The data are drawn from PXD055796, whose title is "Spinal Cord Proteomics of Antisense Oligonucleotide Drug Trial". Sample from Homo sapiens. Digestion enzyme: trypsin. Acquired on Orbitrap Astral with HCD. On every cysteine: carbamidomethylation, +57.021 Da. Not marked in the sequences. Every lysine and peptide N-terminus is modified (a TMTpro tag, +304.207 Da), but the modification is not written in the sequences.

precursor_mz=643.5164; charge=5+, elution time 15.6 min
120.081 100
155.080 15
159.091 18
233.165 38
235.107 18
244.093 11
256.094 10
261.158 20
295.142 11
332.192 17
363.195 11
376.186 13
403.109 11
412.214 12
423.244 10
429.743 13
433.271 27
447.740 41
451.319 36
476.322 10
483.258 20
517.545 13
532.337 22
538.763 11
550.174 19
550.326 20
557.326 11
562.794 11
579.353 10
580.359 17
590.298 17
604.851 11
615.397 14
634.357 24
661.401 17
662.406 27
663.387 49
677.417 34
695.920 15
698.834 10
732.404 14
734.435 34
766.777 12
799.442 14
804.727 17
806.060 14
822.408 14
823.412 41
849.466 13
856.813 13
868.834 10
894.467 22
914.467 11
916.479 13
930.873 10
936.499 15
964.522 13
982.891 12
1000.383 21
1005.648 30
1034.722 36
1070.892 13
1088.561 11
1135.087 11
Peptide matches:
* QVMCLQDFFGDDDIFIACGPEK | 0.99
Modified residues: only the fixed ones
Calculated mass: 3212.5478 Da
Backbone bonds with an ion: 11 of 21
Protein's organism: Homo sapiens
Fragment assignments: {"120.081": "immonium F", "376.186": "int DIF", "403.109": "int GDDD", "433.271": "b1+", "447.740": "y5++", "451.319": "y1+", "483.258": "y6++", "532.337": "b2+", "580.359": "y2+", "663.387": "b3+", "677.417": "y3+", "734.435": "y4+", "823.412": "b4+", "894.467": "y5+", "936.499": "b5+"}